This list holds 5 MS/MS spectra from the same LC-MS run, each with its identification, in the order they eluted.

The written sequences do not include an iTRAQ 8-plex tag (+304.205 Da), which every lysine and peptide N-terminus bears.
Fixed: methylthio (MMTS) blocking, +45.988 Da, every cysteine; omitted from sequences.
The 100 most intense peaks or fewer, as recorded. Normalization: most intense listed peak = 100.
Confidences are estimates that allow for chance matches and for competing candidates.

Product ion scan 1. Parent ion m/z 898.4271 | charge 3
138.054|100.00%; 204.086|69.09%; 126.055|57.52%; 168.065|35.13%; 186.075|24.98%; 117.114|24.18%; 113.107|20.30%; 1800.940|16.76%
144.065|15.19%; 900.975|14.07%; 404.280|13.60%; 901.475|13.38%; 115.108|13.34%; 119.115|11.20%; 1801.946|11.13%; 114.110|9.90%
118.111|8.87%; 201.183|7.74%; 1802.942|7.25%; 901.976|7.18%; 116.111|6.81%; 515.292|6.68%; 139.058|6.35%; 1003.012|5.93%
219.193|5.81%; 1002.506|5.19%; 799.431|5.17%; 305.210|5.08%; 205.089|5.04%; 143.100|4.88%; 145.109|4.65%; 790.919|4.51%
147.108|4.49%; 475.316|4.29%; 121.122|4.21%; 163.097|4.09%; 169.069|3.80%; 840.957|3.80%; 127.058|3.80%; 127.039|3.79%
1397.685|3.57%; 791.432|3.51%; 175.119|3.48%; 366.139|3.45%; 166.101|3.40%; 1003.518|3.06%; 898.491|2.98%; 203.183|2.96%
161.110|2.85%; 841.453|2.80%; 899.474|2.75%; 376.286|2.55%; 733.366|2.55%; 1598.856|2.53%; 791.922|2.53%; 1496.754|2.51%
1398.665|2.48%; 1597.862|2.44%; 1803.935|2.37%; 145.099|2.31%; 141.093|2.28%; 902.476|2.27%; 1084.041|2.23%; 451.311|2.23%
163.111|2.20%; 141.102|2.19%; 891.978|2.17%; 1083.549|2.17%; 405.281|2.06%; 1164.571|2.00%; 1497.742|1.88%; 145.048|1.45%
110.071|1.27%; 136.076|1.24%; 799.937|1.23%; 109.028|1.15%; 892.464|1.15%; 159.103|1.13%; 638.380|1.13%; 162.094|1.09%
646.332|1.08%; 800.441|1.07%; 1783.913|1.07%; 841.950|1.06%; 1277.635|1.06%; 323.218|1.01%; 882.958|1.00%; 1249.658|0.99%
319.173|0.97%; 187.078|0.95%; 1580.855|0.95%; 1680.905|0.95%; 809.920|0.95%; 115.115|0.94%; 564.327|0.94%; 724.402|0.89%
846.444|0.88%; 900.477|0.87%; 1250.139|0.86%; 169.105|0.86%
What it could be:
#1 VAYN[Glycan:HexNAc3Hex3]LSMPVGSR, 0.90
Peak assignments: y1 at 175.119, y5 at 515.292, y6 at 646.332, y7 at 733.366, b1 at 404.280, b2 at 475.316, b3 at 638.380, a1 at 376.286, HexNAc fragment oxonium at 138.054, HexNAc fragment oxonium at 144.065, HexNAc-2H2O oxonium at 168.065, HexNAc-H2O oxonium at 186.075, HexNAc oxonium at 204.086, HexHexNAc oxonium at 366.139, Y0^2 at 799.431, Y1^2 at 900.975, Y2^2 at 1002.506, Y3^2 at 1083.549, Y4^2 at 1164.571, Y0 at 1597.862, Y1 at 1800.940, Imm-Y at 136.076, intact tag at 305.210, reporter at 113.107, reporter at 114.110, reporter at 115.108, reporter at 115.115, reporter at 116.111, reporter at 117.114, reporter at 118.111, reporter at 119.115, reporter at 121.122, HexNAc fragment oxonium M+1 at 139.058, HexNAc-2H2O oxonium M+1 at 169.069, HexNAc-H2O oxonium M+1 at 187.078, HexNAc oxonium M+1 at 205.089, b1 M+1 at 405.281, Y0^2 M+1 at 799.937, Y0^2 M+2 at 800.441, Y1^2 M+1 at 901.475, Y1^2 M+2 at 901.976, Y1^2 M+3 at 902.476, Y2^2 M+1 at 1003.012, Y2^2 M+2 at 1003.518, Y3^2 M+1 at 1084.041, Y0 M+1 at 1598.856, Y1 M+1 at 1801.946, Y1 M+2 at 1802.942, Y1 M+3 at 1803.935

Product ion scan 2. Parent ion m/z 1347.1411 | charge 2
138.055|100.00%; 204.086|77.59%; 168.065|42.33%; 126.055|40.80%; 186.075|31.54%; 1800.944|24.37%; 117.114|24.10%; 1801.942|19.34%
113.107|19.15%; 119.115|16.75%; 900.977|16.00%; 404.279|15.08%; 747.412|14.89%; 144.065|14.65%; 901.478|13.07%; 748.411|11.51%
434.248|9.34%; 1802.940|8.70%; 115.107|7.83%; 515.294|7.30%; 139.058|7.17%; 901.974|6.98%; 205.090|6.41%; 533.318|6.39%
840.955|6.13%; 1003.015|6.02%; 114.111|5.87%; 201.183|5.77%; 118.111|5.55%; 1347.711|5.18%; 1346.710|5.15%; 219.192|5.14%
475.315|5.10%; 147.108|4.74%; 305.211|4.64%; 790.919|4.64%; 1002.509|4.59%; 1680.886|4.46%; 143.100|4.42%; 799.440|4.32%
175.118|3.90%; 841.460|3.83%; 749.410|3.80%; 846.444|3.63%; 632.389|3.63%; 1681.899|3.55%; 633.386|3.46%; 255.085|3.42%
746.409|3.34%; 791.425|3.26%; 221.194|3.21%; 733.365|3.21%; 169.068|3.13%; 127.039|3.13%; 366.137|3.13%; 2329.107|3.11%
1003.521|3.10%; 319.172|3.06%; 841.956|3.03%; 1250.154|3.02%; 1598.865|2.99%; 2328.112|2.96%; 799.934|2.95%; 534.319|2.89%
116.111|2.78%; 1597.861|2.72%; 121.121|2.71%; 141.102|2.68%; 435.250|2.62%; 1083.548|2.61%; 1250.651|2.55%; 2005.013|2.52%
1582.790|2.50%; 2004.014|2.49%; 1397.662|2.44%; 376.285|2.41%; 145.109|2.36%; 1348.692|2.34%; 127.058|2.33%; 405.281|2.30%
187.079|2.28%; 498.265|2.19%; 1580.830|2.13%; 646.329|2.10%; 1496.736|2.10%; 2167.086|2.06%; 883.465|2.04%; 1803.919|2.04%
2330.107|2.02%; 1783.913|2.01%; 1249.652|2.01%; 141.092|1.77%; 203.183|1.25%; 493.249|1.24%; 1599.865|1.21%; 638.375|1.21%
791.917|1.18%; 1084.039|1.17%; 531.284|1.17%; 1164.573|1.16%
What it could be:
#1 VAYN[Glycan:HexNAc3Hex3]LSMPVGSR, 0.90
Peak assignments: y1 at 175.118, y3 at 319.172, y5 at 515.294, y6 at 646.329, y7 at 733.365, y8 at 846.444, b1 at 404.279, b2 at 475.315, b3 at 638.375, y5-17 at 498.265, a1 at 376.285, HexNAc fragment oxonium at 138.055, HexNAc fragment oxonium at 144.065, HexNAc-2H2O oxonium at 168.065, HexNAc-H2O oxonium at 186.075, HexNAc oxonium at 204.086, HexHexNAc oxonium at 366.137, Y0^2 at 799.440, Y1^2 at 900.977, Y2^2 at 1002.509, Y3^2 at 1083.548, Y4^2 at 1164.573, Y0 at 1597.861, Y1 at 1800.944, Y2 at 2004.014, Y4 at 2328.112, intact tag at 305.211, reporter at 113.107, reporter at 114.111, reporter at 115.107, reporter at 116.111, reporter at 117.114, reporter at 118.111, reporter at 119.115, reporter at 121.121, HexNAc fragment oxonium M+1 at 139.058, HexNAc-2H2O oxonium M+1 at 169.068, HexNAc-H2O oxonium M+1 at 187.079, HexNAc oxonium M+1 at 205.090, b1 M+1 at 405.281, Y1^2 M+1 at 901.478, Y1^2 M+2 at 901.974, Y2^2 M+1 at 1003.015, Y2^2 M+2 at 1003.521, Y0 M+1 at 1598.865, Y0 M+2 at 1599.865, Y1 M+1 at 1801.942, Y1 M+2 at 1802.940, Y2 M+1 at 2005.013, Y4 M+1 at 2329.107, Y4 M+2 at 2330.107

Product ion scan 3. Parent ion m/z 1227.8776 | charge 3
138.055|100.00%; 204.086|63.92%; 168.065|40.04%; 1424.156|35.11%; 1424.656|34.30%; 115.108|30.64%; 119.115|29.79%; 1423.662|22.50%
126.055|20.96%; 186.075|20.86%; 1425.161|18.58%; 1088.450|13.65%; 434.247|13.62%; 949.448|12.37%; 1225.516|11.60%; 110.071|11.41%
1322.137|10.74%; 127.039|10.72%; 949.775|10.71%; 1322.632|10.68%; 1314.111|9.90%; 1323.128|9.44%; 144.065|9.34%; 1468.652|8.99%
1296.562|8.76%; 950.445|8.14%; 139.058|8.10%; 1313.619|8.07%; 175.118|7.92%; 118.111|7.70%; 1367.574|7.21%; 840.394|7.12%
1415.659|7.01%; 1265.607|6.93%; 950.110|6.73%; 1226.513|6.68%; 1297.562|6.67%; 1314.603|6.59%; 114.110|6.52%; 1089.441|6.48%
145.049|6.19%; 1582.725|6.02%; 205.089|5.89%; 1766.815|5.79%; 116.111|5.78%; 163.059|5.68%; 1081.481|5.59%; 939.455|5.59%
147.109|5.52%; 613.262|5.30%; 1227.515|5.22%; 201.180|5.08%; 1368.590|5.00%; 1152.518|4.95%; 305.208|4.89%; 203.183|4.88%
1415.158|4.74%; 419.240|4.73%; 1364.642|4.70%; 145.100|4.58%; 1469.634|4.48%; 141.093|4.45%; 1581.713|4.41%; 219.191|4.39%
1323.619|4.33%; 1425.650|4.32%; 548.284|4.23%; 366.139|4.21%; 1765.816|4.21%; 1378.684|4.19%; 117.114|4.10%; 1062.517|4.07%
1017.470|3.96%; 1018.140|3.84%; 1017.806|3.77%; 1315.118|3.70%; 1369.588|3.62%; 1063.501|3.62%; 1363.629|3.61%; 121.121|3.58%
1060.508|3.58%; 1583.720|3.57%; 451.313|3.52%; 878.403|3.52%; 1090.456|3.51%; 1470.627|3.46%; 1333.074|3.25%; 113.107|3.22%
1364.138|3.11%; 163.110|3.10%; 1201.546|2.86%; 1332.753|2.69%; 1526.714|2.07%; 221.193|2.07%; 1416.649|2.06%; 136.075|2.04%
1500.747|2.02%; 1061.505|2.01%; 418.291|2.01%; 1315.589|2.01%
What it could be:
#1 EGNGTDAILTAAHCVYEEMLR, glycosylated (about 1038 Da of glycan, composition uncertain), 0.90
Peak assignments: y1 at 175.118, y3 at 419.240, y4 at 548.284, y6 at 840.394, y7 at 939.455, y8 at 1088.450, y9 at 1225.516, y9^2 at 613.262, y10 at 1296.562, y11 at 1367.574, y12 at 1468.652, y13 at 1581.713, y15 at 1765.816, b1 at 434.247, b6 at 878.403, b7 at 949.448, b8 at 1062.517, HexNAc fragment oxonium at 138.055, HexNAc fragment oxonium at 144.065, HexNAc-2H2O oxonium at 168.065, HexNAc-H2O oxonium at 186.075, HexNAc oxonium at 204.086, HexHexNAc oxonium at 366.139, Y0^2 at 1322.137, Y1^2 at 1423.662, Imm-H at 110.071, Imm-Y at 136.075, reporter at 113.107, reporter at 114.110, reporter at 115.108, reporter at 116.111, reporter at 117.114, reporter at 118.111, reporter at 119.115, reporter at 121.121, HexNAc fragment oxonium M+1 at 139.058, HexNAc oxonium M+1 at 205.089, b7 M+1 at 950.445, y9 M+1 at 1226.513, y9 M+2 at 1227.515, y10 M+1 at 1297.562, Y0^2 M+1 at 1322.632, Y0^2 M+2 at 1323.128, Y0^2 M+3 at 1323.619, Y1^2 M+1 at 1424.156, Y1^2 M+2 at 1424.656, Y1^2 M+3 at 1425.161, y13 M+1 at 1582.725, y13 M+2 at 1583.720, y15 M+1 at 1766.815

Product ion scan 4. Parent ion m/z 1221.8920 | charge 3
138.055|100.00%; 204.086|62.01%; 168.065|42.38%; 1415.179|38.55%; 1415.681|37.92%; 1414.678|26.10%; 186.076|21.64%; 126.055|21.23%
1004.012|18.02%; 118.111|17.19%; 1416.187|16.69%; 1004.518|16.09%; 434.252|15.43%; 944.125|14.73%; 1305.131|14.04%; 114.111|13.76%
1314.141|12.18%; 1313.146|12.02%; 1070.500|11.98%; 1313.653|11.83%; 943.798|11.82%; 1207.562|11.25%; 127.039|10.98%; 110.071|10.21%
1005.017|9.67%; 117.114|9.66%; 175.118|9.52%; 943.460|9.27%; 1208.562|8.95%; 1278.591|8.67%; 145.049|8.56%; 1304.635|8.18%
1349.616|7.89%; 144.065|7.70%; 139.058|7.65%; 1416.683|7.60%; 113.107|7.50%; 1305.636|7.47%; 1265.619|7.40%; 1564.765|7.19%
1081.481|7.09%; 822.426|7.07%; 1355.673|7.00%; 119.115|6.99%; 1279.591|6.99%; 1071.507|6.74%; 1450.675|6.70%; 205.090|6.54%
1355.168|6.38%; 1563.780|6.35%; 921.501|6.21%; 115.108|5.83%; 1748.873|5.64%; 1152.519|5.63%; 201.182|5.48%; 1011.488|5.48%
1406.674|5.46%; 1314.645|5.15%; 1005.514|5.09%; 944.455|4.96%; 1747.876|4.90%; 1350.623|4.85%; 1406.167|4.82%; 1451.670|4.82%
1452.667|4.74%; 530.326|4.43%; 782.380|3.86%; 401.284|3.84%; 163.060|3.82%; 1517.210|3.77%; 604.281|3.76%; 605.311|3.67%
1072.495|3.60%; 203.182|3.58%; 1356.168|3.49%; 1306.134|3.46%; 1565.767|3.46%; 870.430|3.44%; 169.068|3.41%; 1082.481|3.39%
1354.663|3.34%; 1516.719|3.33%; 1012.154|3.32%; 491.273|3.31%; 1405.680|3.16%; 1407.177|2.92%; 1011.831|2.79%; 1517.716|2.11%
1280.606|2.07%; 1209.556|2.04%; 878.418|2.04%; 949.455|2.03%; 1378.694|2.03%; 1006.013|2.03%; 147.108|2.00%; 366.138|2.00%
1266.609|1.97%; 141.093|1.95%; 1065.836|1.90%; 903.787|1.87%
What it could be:
#1 EGNGTDAILTAAHCVYEEILR with an N-glycan of about 1038 Da, composition not settled, 0.90
Peak assignments: y1 at 175.118, y3 at 401.284, y4 at 530.326, y6 at 822.426, y7 at 921.501, y8 at 1070.500, y9 at 1207.562, y9^2 at 604.281, y10 at 1278.591, y11 at 1349.616, y12 at 1450.675, y13 at 1563.780, y13^2 at 782.380, y15 at 1747.876, b1 at 434.252, b2 at 491.273, b3 at 605.311, b6 at 878.418, b7 at 949.455, HexNAc fragment oxonium at 138.055, HexNAc fragment oxonium at 144.065, HexNAc-2H2O oxonium at 168.065, HexNAc-H2O oxonium at 186.076, HexNAc oxonium at 204.086, HexHexNAc oxonium at 366.138, Y1^3 at 943.460, Y0^2 at 1313.146, Y1^2 at 1414.678, Imm-H at 110.071, reporter at 113.107, reporter at 114.111, reporter at 115.108, reporter at 117.114, reporter at 118.111, reporter at 119.115, HexNAc fragment oxonium M+1 at 139.058, HexNAc-2H2O oxonium M+1 at 169.068, HexNAc oxonium M+1 at 205.090, Y1^3 M+1 at 943.798, Y1^3 M+2 at 944.125, Y1^3 M+3 at 944.455, y8 M+1 at 1071.507, y9 M+1 at 1208.562, y9 M+2 at 1209.556, y10 M+1 at 1279.591, Y0^2 M+1 at 1313.653, y11 M+1 at 1350.623, Y1^2 M+1 at 1415.179, Y1^2 M+2 at 1415.681, Y1^2 M+3 at 1416.187, y12 M+1 at 1451.670, y12 M+2 at 1452.667, y15 M+1 at 1748.873

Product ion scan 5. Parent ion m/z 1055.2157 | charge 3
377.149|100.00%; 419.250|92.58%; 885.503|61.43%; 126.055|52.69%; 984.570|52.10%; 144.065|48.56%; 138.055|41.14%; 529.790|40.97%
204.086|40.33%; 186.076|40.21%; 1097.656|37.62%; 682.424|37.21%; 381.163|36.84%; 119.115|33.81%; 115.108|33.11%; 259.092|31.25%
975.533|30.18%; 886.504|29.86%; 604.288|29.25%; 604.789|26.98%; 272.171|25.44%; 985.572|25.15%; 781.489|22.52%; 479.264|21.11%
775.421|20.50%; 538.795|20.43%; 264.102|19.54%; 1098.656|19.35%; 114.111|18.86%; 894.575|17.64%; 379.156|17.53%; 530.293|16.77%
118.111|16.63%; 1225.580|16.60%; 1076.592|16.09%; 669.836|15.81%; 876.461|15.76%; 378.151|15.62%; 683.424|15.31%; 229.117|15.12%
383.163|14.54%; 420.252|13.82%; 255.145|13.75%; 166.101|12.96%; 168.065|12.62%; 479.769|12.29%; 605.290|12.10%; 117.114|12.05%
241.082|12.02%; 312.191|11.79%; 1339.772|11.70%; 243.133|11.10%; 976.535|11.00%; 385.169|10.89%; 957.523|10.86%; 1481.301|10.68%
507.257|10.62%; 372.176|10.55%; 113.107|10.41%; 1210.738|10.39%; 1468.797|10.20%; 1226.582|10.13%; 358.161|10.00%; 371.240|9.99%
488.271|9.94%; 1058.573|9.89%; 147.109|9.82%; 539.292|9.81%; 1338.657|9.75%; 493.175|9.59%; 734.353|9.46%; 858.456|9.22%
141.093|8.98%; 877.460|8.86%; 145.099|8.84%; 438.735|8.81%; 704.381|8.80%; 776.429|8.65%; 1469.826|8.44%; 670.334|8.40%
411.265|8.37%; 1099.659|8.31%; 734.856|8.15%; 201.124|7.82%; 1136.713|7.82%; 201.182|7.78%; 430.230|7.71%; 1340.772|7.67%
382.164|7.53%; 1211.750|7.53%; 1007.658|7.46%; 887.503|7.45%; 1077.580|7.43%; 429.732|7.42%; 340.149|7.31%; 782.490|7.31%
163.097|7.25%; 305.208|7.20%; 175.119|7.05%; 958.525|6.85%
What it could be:
#1 NPSTATVTCIEEVEELIVPTIVPR + O-linked sugar of composition HexNAc1 (+203.079 Da) (site open), 0.90
Peak assignments: y1 at 175.119, y2 at 272.171, y3 at 371.240, y6 at 682.424, y7 at 781.489, y8 at 894.575, y9 at 1007.658, y10 at 1136.713, b1 at 419.250, b4 at 704.381, b5 at 775.421, b6 at 876.461, b7 at 975.533, b8 at 1076.592, b9 at 1225.580, b10 at 1338.657, y2-17 at 255.145, b6-18 at 858.456, b7-18 at 957.523, b8-18 at 1058.573, HexNAc fragment oxonium at 138.055, HexNAc fragment oxonium at 144.065, HexNAc-2H2O oxonium at 168.065, HexNAc-H2O oxonium at 186.076, HexNAc oxonium at 204.086, internal PTI at 312.191, internal EEV-18 at 340.149, internal EEV at 358.161, internal IEE at 372.176, internal TCIE at 493.175, reporter at 113.107, reporter at 114.111, reporter at 115.108, reporter at 117.114, reporter at 118.111, reporter at 119.115, b1 M+1 at 420.252, y6 M+1 at 683.424, b5 M+1 at 776.429, y7 M+1 at 782.490, b6 M+1 at 877.460, b7-18 M+1 at 958.525, b7 M+1 at 976.535, b9 M+1 at 1226.582

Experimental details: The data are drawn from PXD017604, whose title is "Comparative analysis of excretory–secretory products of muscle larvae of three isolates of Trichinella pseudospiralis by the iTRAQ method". The sample originates from Trichinella pseudospiralis. Excretory-secretory products of muscle larvae from three geographic isolates of Trichinella pseudospiralis (Russia, USA, Australia) were compared by iTRAQ-based quantitative proteomics. Each isolate was labelled with two iTRAQ channels, and all six were pooled, so every run holds all isolates. Sample conditions: material: excretory-secretory products of muscle larvae; time: muscle larva stage; isolates mixed: USA, Australia, Russia (2 channels each). The proteins underwent trypsin digestion. MS/MS acquired on Q Exactive.